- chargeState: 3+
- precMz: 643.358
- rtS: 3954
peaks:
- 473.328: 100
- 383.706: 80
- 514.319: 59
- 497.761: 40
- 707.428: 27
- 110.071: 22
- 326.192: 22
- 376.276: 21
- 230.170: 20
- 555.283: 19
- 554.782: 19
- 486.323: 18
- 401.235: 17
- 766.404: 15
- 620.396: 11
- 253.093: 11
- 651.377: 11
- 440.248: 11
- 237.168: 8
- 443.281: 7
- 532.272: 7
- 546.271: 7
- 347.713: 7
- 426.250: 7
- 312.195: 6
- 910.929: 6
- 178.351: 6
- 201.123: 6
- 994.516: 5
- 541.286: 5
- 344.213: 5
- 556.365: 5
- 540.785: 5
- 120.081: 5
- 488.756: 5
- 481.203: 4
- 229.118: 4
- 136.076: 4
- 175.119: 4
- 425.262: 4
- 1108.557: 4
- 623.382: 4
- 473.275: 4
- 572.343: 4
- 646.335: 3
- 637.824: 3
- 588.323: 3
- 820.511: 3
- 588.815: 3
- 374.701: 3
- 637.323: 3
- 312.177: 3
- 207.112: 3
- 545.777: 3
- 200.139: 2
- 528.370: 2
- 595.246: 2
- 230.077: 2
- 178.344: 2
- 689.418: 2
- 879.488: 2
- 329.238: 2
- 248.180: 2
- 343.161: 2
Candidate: (tmt)-NGIHDLDNISFPK(tmt) (99%)
Mods: a TMT 6/10/11-plex tag on the N-terminus and a TMT 6/10/11-plex tag on K13
Elemental formula: C81[13C]8H140N20[15N]2O25
Theoretical neutral mass: 1927.0569 Da
Intensity explained: 84%
Bonds covered: 12 of 12
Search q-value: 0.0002
Protein: Proteasome subunit beta type-2 (PSMB2, P49721)
Observed mass: 1927.052 Da
Order not fixed by the main ion series: none
Explained peaks: 110.071: H immonium, 120.081: F immonium, 201.123: int. IS, 229.118: int. DL, 230.077: int. DN, 230.170: whole tag, 237.168: y2^2+, 253.093: int. HD, 326.192: b4^2+, 343.161: int. LDN, 344.213: b1, 374.701: b5-H2O^2+, 376.276: y1, 383.706: b5^2+, 401.235: b2, 440.248: b6^2+, 473.328: y2, 481.203: int. HDLD, 486.323: a3, 488.756: b7-H2O^2+, 497.761: b7^2+, 514.319: b3, 545.777: b8-H2O^2+, 546.271: b8-NH3^2+, 554.782: b8^2+, 555.283: b8^2+ isotope, 620.396: y3, 623.382: a4, 651.377: b4, 689.418: y4-H2O, 707.428: y4, 766.404: b5, 820.511: y5, 879.488: b6, 994.516: b7, 1108.557: b8

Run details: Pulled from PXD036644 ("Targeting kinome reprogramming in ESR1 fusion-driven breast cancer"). Species listed for the study: Homo sapiens and Mus musculus. Experimental condition: material: patient-derived xenograft tumor; clinical group: ER-positive breast cancer; fraction: 05. Enzyme: trypsin. Instrument and fragmentation method: LTQ Orbitrap, HCD.